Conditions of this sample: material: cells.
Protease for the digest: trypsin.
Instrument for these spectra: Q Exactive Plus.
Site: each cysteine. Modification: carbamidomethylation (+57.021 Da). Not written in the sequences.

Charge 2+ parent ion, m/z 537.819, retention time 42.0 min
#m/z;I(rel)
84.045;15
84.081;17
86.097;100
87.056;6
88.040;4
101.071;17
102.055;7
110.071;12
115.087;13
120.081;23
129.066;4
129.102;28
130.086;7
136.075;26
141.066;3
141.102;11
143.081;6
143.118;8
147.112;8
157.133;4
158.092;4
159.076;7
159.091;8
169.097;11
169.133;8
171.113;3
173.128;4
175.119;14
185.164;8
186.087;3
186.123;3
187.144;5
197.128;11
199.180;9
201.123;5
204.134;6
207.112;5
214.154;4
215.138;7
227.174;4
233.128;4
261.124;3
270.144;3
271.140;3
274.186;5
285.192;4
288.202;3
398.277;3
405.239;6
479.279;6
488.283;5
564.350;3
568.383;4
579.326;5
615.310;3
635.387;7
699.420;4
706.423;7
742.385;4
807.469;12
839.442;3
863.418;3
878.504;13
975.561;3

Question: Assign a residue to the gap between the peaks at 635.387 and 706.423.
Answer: Delta = 71.036; match: alanine (A) (residue mass 71.037).

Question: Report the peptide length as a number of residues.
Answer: Length: 10 residues.

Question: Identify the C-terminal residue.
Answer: The residue is arginine (R).

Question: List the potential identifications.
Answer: VPATAALLYR 99%

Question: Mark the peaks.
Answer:
m/z 86.097: immonium L/I
m/z 136.075: immonium Y
m/z 158.092: y1-NH3
m/z 169.133: a2
m/z 175.119: y1
m/z 197.128: b2
m/z 270.144: int(PAT)
m/z 479.279: y9-H2O^2
m/z 488.283: y9^2
m/z 564.350: y4
m/z 635.387: y5
m/z 706.423: y6
m/z 807.469: y7
m/z 878.504: y8
m/z 975.561: y9

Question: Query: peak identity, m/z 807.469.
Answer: m/z 807.469 is labelled y7, which refers to the last 7 residues (TAALLYR), charge 1+.